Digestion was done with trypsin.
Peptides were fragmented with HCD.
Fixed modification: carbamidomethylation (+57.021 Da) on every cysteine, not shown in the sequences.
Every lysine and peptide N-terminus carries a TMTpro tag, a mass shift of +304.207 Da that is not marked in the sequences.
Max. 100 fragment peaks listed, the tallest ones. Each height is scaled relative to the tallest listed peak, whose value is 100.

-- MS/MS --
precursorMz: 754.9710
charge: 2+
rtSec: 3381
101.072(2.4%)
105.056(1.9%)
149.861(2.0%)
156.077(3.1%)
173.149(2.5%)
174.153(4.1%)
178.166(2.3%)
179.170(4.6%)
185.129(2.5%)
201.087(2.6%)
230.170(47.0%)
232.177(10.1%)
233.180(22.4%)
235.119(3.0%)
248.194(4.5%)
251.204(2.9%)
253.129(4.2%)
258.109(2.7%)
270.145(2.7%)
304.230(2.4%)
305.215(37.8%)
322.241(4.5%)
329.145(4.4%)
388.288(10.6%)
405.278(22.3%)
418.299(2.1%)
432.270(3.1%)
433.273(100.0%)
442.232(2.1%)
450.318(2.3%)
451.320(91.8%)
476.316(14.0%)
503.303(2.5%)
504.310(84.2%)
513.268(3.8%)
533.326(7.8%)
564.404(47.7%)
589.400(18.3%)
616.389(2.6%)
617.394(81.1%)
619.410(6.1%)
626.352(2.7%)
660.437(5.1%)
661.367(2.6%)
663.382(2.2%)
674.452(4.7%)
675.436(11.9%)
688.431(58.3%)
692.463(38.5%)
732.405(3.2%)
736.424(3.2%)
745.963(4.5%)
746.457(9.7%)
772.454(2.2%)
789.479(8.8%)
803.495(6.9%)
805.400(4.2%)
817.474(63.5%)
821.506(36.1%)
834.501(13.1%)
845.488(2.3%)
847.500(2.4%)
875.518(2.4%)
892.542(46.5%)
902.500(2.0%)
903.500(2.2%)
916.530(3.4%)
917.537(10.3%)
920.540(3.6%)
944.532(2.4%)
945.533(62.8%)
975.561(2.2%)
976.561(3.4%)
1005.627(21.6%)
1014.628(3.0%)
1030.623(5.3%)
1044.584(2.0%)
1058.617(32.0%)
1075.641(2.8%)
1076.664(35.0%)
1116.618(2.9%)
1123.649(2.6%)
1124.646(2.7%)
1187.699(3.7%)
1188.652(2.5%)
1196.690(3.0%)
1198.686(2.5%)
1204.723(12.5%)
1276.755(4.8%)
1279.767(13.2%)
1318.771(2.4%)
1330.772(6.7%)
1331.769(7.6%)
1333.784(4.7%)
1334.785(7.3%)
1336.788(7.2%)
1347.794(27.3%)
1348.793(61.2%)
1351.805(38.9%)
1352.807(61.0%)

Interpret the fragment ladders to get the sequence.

A precursor at m/z 754.9710 with charge 2+ means a neutral mass of 1507.927 Da.

y series from the C-terminal end, starting value H2O + H+ (19.018):
y1 451.320: +432.302 = K(+304.21)
y2 564.404: +113.084 = L/I
y3 692.463: +128.059 = Q
y4 821.506: +129.043 = E
y5 892.542: +71.036 = A
y6 1005.627: +113.085 = L/I
y7 1076.664: +71.037 = A
Mass difference, last y ion to MH+: 432.27 = Q with the terminal +304.21

b ladder, starting at 1.007 for a proton, read from the N-terminus:
b1 433.273: +432.266 = Q with the terminal +304.21
b2 504.310: +71.037 = A
b3 617.394: +113.084 = L/I
b4 688.431: +71.037 = A
b5 817.474: +129.043 = E
b6 945.533: +128.059 = Q
b7 1058.617: +113.084 = L/I
Interval from the last b ion to the full peptide (MH+ less H2O): 432.31 = K(+304.21)

QALAEQLK, calculated mass 1507.922 Da, is the peptide that was matched. Telling L from I takes more than these masses.

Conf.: very high, 99%
Fragment assignments: imm. Q (101.072) | internal-AL (185.129) | internal-AE (201.087) | internal-EQ (258.109) | whole tag (305.215) | internal-AEQ (329.145) | a1 (405.278) | b1 (433.273) | internal-LAEQ (442.232) | y1 (451.320) | a2 (476.316) | b2 (504.310) | y2 (564.404) | a3 (589.400) | b3 (617.394) | a4 (660.437) | y3-H2O (674.452) | y3-NH3 (675.436) | b4 (688.431) | y3 (692.463) | precursor-H2O++ (745.963) | precursor-NH3++ (746.457) | a5 (789.479) | y4-H2O (803.495) | b5 (817.474) | y4 (821.506) | y5-NH3 (875.518) | y5 (892.542) | a6 (917.537) | b6 (945.533) | y6 (1005.627) | a7 (1030.623) | b7 (1058.617) | y7 (1076.664)